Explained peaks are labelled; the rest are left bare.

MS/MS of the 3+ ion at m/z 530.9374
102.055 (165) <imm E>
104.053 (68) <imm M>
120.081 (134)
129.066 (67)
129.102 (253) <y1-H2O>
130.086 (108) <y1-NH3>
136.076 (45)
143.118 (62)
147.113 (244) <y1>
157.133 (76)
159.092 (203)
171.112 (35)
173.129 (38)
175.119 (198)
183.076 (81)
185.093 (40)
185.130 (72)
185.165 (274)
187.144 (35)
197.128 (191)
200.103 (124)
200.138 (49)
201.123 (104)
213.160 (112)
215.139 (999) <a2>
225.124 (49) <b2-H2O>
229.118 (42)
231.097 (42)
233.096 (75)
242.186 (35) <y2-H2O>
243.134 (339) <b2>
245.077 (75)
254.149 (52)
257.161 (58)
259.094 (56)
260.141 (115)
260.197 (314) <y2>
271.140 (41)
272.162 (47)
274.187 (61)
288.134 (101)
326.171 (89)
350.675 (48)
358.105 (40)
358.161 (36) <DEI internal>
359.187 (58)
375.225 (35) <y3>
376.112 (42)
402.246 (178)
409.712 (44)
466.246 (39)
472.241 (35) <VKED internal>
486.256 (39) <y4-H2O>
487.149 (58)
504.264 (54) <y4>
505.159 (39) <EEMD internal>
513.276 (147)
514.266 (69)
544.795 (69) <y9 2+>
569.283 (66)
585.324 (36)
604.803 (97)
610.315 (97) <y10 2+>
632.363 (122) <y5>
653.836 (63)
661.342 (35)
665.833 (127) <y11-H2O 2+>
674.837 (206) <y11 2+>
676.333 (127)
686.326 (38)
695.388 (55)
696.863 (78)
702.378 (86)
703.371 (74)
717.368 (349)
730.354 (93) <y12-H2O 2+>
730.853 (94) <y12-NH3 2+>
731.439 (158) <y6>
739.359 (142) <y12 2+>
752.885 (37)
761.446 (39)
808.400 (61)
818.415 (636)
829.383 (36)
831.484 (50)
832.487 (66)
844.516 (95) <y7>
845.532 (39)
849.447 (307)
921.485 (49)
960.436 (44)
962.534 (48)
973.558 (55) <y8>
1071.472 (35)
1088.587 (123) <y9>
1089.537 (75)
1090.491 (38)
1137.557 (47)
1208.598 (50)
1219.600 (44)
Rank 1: LEEMDEIVKEDLK
Reliability: 0.99
Chemical formula: C68H115N15O26S | Monoisotopic mass: 1589.7858 Da | Cleavages seen: 12 of 12 | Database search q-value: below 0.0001 | Residues whose order the peaks leave open: none
Looks chimeric with: AQALASELTDKWMK/3 at m/z 531.28, with 200.103 = b2, 271.140 = b3, 808.400 = y6, 921.485 = y7, 1137.557 = y9, 1208.598 = y10

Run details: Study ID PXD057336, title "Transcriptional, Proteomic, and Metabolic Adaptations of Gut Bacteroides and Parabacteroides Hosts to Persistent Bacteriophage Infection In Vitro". Enzyme used for proteolysis: trypsin. Instrument used: Orbitrap Exploris 480. Fragmentation used: HCD.